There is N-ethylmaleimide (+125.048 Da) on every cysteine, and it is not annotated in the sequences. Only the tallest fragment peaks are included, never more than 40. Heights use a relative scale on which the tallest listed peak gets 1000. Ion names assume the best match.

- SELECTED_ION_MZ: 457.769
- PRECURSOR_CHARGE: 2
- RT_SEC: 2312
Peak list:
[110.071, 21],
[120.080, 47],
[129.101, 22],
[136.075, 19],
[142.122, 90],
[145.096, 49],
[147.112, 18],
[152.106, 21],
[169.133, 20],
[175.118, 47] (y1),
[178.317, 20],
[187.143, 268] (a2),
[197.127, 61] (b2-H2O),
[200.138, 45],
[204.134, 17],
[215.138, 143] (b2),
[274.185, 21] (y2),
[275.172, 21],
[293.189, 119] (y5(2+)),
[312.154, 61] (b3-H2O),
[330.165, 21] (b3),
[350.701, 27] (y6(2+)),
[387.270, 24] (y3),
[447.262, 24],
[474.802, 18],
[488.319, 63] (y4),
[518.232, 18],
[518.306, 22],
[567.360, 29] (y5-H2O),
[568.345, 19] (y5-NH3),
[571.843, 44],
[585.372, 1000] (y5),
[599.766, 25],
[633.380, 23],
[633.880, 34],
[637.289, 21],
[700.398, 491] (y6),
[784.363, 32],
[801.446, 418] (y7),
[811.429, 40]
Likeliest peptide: ITDPTLVR
P(correct): 0.99
Modifications: none
Theoretical neutral mass: 913.5233 Da
Bonds covered: 7 of 7
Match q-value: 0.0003
Neutral mass: 913.523 Da

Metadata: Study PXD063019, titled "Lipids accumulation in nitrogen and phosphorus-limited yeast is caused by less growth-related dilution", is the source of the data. Organisms in this study: Yarrowia lipolytica and Rhodotorula toruloides. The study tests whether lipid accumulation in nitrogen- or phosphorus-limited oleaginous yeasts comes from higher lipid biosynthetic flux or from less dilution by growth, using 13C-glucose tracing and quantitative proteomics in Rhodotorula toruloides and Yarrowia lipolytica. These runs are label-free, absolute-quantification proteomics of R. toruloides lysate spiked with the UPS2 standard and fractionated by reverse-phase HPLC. Sample details: strain: IFO0880; material: cells; method: label-free data-dependent acquisition, Orbitrap Fusion Lumos. Proteolysis: trypsin. The fragments were produced by HCD.